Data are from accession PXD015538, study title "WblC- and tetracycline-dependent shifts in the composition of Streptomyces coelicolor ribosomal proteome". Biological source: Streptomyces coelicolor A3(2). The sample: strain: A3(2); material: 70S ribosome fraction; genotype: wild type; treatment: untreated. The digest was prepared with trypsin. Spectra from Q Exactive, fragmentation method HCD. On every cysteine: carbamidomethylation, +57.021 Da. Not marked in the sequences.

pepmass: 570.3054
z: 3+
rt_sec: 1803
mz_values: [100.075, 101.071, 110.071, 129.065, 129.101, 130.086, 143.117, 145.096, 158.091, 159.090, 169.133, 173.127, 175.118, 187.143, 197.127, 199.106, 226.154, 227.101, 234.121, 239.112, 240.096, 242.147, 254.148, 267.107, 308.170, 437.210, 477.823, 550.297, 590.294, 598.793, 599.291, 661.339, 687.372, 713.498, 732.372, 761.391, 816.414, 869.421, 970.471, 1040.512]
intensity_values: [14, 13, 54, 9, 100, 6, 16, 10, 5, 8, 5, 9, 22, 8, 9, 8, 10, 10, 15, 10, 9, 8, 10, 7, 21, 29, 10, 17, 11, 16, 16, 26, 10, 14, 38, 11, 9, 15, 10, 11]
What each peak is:
175.118 → y1
590.294 → y4
661.339 → y5
732.372 → y6
869.421 → y7
970.471 → y8
598.793 → y10^2
158.091 → y1-NH3
254.148 → b3-H2O
145.096 → a2
101.071 → immonium Q
110.071 → immonium H
159.090 → immonium W
599.291 → y10^2 M+1
Putative peptide: ATVKLPETHAAQTWR - confident, 99%
PTMs: none | Intensity explained: 40% | Cleavages seen: 7 of 14 | Protein match: Secreted protein (SCO6224, O86589) | Location: 83-97 | Organism: Streptomyces coelicolor